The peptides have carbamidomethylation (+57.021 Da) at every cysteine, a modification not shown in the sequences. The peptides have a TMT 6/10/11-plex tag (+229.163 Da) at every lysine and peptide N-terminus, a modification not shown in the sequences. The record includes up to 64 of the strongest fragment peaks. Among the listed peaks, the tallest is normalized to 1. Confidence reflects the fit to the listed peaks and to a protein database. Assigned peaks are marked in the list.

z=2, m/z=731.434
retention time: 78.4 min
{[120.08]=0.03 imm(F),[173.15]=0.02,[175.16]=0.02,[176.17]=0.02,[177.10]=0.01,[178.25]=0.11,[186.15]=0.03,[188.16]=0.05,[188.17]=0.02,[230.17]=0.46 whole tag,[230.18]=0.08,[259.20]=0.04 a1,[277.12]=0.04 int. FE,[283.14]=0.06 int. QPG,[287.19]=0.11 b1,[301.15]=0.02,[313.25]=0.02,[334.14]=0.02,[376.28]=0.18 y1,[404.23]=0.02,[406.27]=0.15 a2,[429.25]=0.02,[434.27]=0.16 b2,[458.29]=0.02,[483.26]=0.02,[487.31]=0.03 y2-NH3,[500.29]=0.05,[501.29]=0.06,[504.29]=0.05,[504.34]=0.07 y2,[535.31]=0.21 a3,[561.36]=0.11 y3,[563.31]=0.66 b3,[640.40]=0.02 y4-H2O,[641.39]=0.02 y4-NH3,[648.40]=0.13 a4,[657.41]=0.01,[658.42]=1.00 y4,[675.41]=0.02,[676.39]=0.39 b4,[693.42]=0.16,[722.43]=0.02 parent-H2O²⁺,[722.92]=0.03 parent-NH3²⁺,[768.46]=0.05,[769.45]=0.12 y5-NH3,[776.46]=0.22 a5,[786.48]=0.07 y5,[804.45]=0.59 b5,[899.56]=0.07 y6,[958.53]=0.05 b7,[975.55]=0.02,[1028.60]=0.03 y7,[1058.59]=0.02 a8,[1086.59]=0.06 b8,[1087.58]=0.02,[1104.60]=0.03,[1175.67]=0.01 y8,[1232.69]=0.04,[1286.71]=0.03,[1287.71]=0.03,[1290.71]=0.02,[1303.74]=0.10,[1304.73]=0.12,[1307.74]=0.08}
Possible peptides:
  GFELQPGQK | 0.99
Molecular formula: C61[13C]8H110N14[15N]2O18
Monoisotopic mass: 1460.8393 Da
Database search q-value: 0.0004
Source protein: Orotate phosphoribosyltransferase (pyrE, B8FT06)
Species: Desulfitobacterium hafniense
Precursor neutral mass: 1460.853 Da

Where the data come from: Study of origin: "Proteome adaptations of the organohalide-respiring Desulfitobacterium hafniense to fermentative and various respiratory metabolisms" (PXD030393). Taxon: Desulfitobacterium hafniense DCB-2. Experimental condition: strain: DCB-2; material: cells; extract: OFF-Gel peptide fraction; fraction: 06. Enzymatic digestion was performed using trypsin. The measurements used Orbitrap Fusion Lumos as the mass spectrometer and HCD for fragmentation.